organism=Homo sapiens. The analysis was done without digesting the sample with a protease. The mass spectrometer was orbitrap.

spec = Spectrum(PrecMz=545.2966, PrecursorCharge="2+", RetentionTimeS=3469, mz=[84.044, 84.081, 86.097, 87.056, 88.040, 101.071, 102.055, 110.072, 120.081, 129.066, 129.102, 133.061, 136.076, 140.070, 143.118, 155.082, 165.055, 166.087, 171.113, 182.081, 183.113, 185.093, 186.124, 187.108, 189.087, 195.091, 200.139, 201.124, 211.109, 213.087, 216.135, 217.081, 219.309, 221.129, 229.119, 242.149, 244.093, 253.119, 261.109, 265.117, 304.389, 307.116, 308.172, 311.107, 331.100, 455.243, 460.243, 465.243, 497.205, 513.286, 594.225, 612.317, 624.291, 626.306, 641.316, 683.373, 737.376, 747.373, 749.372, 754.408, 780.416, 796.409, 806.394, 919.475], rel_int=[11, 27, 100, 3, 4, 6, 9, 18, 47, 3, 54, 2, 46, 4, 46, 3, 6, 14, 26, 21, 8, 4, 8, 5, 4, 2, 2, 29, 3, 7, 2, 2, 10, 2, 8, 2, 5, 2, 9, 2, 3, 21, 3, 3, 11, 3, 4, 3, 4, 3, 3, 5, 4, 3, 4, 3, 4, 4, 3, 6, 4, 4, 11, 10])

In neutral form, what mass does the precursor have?
In daltons, 1088.579, from (m/z − 1.00728) × 2.

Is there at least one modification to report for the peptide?
No, there is none to report.

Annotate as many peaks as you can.
imm(K-NH3) (84.081); imm(L/I) (86.097); imm(N) (87.056); imm(H) (110.072); imm(F) (120.081); a2 (143.118); y1 (166.087); b2 (171.113); int GK (186.124); int IGH (308.172); int IGHF (455.243); y8²⁺ (460.243); y4 (465.243); y5 (612.317); y6 (749.372); b8 (796.409); y7 (806.394); y8 (919.475)

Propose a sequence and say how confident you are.
- AVIGHFNGKF, 99%

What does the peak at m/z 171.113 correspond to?
The peak at m/z 171.113 is the ion b2, which here means the first 2 residues (AV), charge 1+.

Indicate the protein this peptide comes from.
RNA-binding motif, single-stranded-interacting protein 1 (RBMS1, P29558), residues 196 to 205.